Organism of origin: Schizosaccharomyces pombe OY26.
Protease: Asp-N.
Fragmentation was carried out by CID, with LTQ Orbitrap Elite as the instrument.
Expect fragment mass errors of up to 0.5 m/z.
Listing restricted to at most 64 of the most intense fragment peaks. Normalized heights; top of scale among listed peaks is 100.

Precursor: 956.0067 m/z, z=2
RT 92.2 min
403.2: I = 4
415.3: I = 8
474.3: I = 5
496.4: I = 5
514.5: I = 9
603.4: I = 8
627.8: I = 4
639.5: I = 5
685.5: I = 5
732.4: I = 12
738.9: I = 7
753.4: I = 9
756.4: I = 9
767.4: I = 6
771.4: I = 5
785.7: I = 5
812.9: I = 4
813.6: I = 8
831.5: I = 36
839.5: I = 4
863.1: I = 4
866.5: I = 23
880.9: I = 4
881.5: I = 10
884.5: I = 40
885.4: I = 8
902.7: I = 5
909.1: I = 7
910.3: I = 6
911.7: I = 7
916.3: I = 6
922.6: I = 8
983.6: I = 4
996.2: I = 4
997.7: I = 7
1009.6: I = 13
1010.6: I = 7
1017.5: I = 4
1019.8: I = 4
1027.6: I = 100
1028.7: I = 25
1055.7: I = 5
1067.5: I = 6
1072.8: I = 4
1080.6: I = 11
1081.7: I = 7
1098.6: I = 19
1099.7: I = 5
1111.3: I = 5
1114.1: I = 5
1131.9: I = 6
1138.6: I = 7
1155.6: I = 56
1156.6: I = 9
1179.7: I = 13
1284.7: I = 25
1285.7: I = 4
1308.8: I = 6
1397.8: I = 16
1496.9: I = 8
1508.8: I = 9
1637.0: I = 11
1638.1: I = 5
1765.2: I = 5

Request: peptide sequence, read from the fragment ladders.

Since the precursor at m/z 956.0067 has charge 2+, its neutral mass is 1909.999 Da.

Reading the y ions from the C-terminus, with water plus a proton (19.018) as the start:
y? 403.2: +384.2 = a gap that this step does not resolve
y? 474.3: +71.1 = A
y? 603.4: +129.1 = E
y? 732.4: +129.0 = E
y? 831.5: +99.1 = V
y? 1027.6: +196.1 = a gap that could be P + V
y? 1098.6: +71.0 = A
y? 1155.6: +57.0 = G
y? 1284.7: +129.1 = E
y? 1397.8: +113.1 = L/I
y? 1496.9: +99.1 = V
Last y ion to whole peptide (MH+): 414.1 = a gap that this step does not resolve

b series, read from the N-terminus, starting from a proton (1.007):
b? 415.3: +414.3 = a gap that this step does not resolve
b? 756.4: +341.1 = a gap that this step does not resolve
b? 813.6: +57.2 = G
b? 884.5: +70.9 = A
b? 1179.7: +295.2 = a gap that this step does not resolve
b? 1308.8: +129.1 = E
b? 1508.8: +200.0 = a gap that could be A + E, or L/I + S, or T + V
b? 1637.0: +128.2 = K/Q
From: last b ion; to: whole peptide (MH+ - H2O); difference: 256.0 = a mass that would fit K/Q + K/Q

Reading, N- to C-terminus: (414.3 Da)VLEGA(196.1 Da)VEEA(K/Q)(256.0 Da) (unresolved stretches are given as masses). Mass does not tell L from I, so L stands for either.

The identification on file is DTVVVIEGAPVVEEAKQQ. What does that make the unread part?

DTVV weighs 414.211, for the gap of 414.3.
PV weighs 196.121, for the gap of 196.1.
QQ weighs 256.117, for the gap of 256.0.
Its calculated mass is 1910.000 Da, and the precursor gives 1909.999.

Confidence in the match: 99%
Identified fragments:
m/z 403.2: y3
m/z 415.3: b4
m/z 474.3: y4
m/z 496.4: b5-H2O
m/z 514.5: b5 or y9++
m/z 603.4: y5
m/z 732.4: y6
m/z 756.4: b7
m/z 813.6: b8
m/z 831.5: y7
m/z 866.5: b9-H2O
m/z 884.5: b9
m/z 885.4: b9 isotope
m/z 1009.6: y9-H2O
m/z 1027.6: y9
m/z 1028.7: y9 isotope
m/z 1080.6: b11 or y10-H2O
m/z 1098.6: y10
m/z 1099.7: y10 isotope
m/z 1138.6: y11-NH3
m/z 1155.6: y11
m/z 1156.6: y11 isotope
m/z 1179.7: b12
m/z 1284.7: y12
m/z 1285.7: y12 isotope
m/z 1308.8: b13
m/z 1397.8: y13
m/z 1496.9: y14
m/z 1508.8: b15
m/z 1637.0: b16
m/z 1638.1: b16 isotope